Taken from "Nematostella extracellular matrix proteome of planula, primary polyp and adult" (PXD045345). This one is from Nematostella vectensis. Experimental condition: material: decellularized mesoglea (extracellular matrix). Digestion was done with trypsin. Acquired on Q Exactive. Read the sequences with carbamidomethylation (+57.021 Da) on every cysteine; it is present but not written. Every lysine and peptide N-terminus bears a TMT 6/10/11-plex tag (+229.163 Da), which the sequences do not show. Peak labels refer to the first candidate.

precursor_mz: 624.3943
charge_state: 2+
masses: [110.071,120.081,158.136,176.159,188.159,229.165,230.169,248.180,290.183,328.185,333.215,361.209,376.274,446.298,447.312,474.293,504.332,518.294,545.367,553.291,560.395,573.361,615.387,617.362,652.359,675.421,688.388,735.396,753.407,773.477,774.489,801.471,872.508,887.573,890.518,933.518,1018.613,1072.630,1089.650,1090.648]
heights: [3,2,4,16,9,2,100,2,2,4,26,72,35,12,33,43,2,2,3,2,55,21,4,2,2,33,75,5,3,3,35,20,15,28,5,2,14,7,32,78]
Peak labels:
whole tag 230.169
int. IVD 328.185
a1 333.215
b1 361.209
y1 376.274
a2 446.298
y2 447.312
b2 474.293
a3 545.367
y3 560.395
b3 573.361
p-H2O^2 615.387
y4 675.421
b4 688.388
a5 773.477
y5 774.489
b5 801.471
b6 872.508
y6 887.573
Best match: MIVDIAK (confidence 99%)
Taxon: Nematostella vectensis; Order taken from the database: none